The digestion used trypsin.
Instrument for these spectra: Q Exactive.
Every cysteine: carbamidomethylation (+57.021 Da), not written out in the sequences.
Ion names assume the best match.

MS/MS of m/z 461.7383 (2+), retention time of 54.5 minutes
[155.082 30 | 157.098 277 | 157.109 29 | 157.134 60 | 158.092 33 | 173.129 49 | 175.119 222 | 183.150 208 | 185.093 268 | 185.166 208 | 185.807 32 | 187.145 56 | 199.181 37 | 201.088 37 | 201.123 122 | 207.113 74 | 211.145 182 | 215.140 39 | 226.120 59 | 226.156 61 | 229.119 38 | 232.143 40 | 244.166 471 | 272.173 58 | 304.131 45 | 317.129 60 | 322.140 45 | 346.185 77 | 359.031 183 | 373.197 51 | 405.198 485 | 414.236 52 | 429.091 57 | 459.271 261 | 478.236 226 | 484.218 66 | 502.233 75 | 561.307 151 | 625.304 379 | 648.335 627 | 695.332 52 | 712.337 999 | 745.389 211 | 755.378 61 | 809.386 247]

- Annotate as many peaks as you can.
    157.10 int(PS-CO)
  183.15 a2
  185.09 int(PS)
  211.15 b2
  226.16 y2-H2O
  244.17 y2
  304.13 int(SFS-H2O)
  322.14 int(SFS)
  373.20 y7-CH4SO²⁺
  405.20 y7²⁺
  414.24 y4-CH4SO
  478.24 y4
  561.31 y5-CH4SO
  625.30 y5
  648.34 y6-CH4SO
  712.34 y6
  745.39 y7-CH4SO
  809.39 y7

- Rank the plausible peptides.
  LPSFSM(ox)PK
Probability: 0.99
Alternative assignments: n/a

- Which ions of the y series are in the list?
  y2, y4, y5, y6 and y7.

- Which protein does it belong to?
  Uncharacterized protein (THAPSDRAFT_262032, B8C0Z7, Thalassiosira pseudonana), residues 289 to 296.

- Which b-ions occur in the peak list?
  b2.

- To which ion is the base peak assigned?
  The ion y6 accounts for m/z 712.337: the last 6 residues (SFSMPK), charge 1+.